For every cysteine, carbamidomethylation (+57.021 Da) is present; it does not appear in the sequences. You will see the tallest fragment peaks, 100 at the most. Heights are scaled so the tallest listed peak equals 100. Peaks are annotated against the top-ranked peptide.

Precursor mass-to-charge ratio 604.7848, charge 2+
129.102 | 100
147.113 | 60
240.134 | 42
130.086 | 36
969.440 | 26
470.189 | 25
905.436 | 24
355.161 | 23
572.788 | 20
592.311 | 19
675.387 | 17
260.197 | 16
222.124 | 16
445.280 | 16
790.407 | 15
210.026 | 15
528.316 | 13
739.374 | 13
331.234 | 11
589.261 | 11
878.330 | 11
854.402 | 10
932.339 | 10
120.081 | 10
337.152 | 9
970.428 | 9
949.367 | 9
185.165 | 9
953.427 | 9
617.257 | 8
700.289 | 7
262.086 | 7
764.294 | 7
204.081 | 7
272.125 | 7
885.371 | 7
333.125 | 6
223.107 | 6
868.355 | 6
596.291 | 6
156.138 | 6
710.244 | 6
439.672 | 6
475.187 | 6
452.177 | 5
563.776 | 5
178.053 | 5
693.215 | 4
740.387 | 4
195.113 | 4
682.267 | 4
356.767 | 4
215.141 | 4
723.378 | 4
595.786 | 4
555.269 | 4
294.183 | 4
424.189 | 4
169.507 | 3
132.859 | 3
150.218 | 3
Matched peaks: imm. F at 120.081 | y1-H2O at 129.102 | y1-NH3 at 130.086 | y1 at 147.113 | b2-H2O at 222.124 | b2-NH3 at 223.107 | b2 at 240.134 | y2 at 260.197 | internal-M(ox)N at 262.086 | y3 at 331.234 | internal-M(ox)NA at 333.125 | b3-H2O at 337.152 | b3 at 355.161 | b7²⁺ at 439.672 | y4 at 445.280 | b4-H2O at 452.177 | b4 at 470.189 | b8²⁺ at 475.187 | y5-CH4SO at 528.316 | precursor-CH4SO²⁺ at 572.788 | a5 at 589.261 | y5 at 592.311 | precursor-H2O²⁺ at 595.786 | b5 at 617.257 | y6-CH4SO at 675.387 | b6-CH4SO at 700.289 | y6 at 739.374 | b6 at 764.294 | y7-CH4SO at 790.407 | y7 at 854.402 | b7 at 878.330 | b8-CH4SO at 885.371 | y8-CH4SO at 905.436 | b8-NH3 at 932.339 | b8 at 949.367 | y8 at 969.440
Best hit: (pyro)-QKDDFM(ox)NAIK [99%]
Calculated monoisotopic mass: 1207.5543 Da
Precursor error: +0.6 ppm
Intensity explained: 82%
Cleavages seen: 8 of 9

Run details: The peptides result from digestion with trypsin. Setup: Q Exactive, HCD.